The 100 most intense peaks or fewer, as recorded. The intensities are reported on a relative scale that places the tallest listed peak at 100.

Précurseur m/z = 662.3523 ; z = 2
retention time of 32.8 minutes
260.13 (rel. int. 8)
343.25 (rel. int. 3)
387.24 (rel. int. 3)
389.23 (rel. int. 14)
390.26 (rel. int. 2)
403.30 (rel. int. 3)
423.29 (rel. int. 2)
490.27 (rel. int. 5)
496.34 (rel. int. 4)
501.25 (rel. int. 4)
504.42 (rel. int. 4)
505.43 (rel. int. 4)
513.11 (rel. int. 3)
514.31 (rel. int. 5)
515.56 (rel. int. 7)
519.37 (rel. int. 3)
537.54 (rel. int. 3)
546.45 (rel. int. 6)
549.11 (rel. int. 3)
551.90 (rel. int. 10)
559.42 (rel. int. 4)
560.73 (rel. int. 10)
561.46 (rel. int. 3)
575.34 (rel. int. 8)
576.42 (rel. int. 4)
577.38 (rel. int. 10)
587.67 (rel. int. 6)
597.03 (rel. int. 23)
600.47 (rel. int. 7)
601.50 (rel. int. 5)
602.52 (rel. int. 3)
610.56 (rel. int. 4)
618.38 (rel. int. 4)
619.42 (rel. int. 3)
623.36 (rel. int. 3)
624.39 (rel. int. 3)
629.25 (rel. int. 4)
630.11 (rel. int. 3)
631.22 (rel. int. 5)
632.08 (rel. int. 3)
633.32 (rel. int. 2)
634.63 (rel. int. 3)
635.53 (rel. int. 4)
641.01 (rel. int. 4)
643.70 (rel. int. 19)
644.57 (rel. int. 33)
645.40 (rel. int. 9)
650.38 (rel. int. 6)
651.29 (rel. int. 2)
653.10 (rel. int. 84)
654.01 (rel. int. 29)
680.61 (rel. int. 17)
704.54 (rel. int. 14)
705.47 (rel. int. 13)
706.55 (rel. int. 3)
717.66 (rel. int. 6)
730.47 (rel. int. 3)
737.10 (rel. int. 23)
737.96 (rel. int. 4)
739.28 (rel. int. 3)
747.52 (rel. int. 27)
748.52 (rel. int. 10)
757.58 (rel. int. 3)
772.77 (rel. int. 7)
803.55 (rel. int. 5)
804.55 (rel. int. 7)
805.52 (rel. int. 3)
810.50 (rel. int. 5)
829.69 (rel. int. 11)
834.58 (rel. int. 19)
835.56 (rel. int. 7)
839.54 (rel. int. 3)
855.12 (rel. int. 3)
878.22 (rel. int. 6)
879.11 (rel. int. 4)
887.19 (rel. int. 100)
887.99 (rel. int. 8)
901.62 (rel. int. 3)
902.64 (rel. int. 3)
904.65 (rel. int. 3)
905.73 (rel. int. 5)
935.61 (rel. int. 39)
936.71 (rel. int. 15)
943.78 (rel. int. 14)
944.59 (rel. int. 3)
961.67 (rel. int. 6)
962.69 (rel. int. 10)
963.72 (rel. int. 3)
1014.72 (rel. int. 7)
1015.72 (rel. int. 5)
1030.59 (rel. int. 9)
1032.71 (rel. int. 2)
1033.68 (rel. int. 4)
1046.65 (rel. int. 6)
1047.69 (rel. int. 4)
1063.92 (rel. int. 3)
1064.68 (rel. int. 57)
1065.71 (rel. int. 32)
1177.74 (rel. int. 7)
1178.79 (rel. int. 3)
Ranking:
- MKETSPLNLYK: high
Share of listed intensity explained: 41%
Backbone bonds with an ion: 9 of 10
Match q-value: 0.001
Neutral mass: 1322.690 Da
Stretches of unproven order: L7-N8
Peak assignments: 423.29 = y3, 650.38 = y5, 747.52 = y6, 834.58 = y7, 935.61 = y8, 1064.68 = y9, 597.03 = y10^2+, 389.23 = b3, 490.27 = b4, 577.38 = b5, 901.62 = b8, 1014.72 = b9, 1177.74 = b10, 519.37 = y4-H2O, 730.47 = y6-NH3, 1046.65 = y9-H2O, 559.42 = b5-H2O, 653.10 = prec-H2O^2+, 390.26 = b3 isotope, 651.29 = y5 isotope, 748.52 = y6 isotope, 835.56 = y7 isotope, 936.71 = y8 isotope, 1015.72 = b9 isotope, 1065.71 = y9 isotope, 1178.79 = b10 isotope

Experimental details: The enzyme used for digestion was trypsin. These are CID spectra acquired on LTQ Orbitrap Velos. Expect fragment mass errors of up to 0.5 m/z.